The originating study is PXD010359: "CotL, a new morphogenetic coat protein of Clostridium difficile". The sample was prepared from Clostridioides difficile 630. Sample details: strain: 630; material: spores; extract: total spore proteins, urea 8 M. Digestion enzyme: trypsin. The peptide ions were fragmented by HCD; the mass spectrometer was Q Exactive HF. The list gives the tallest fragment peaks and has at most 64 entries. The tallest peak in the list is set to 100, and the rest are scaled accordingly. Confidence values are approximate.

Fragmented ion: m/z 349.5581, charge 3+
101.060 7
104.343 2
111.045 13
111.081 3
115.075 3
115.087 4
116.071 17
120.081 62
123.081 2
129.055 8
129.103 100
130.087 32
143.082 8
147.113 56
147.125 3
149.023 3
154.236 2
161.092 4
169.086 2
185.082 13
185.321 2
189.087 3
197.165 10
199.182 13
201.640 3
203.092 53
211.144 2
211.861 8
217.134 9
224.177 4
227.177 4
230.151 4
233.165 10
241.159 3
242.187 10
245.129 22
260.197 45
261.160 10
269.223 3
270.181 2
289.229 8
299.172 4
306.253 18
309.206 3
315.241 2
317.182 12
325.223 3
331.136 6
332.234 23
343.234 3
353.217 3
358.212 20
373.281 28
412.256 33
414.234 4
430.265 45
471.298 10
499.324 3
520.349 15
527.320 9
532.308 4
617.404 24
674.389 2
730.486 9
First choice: STKLPFIIK (prob. 0.65); alternatively STKLPFILK (prob. 0.30)
Neutral mass: 1045.652 Da
Fragment matches, assuming the first:
m/z 129.10: y_1-H2O
m/z 120.08: F immonium
m/z 147.11: y_1
m/z 430.27: b_4
m/z 260.20: y_2
m/z 412.26: b_4-H2O
m/z 130.09: y_1-NH3
m/z 373.28: y_3
m/z 617.40: y_5
m/z 245.13: int(PF)
m/z 358.21: int(LPF)
m/z 520.35: y_4
m/z 199.18: int(II-CO)
m/z 317.18: b_3
m/z 233.17: int(FI-CO)
m/z 242.19: y_2-H2O
m/z 261.16: int(FI)
m/z 471.30: int(LPFI)
m/z 217.13: int(PF-CO)
m/z 527.32: b_5
m/z 730.49: y_6
m/z 230.15: int(TK)
m/z 161.09: a_2
m/z 227.18: int(II)
m/z 299.17: b_3-H2O
m/z 325.22: int(TKL-H2O)
m/z 343.23: int(TKL)
m/z 189.09: b_2
m/z 499.32: a_5
m/z 309.21: y_5²⁺
m/z 211.14: int(LP)
m/z 674.39: b_6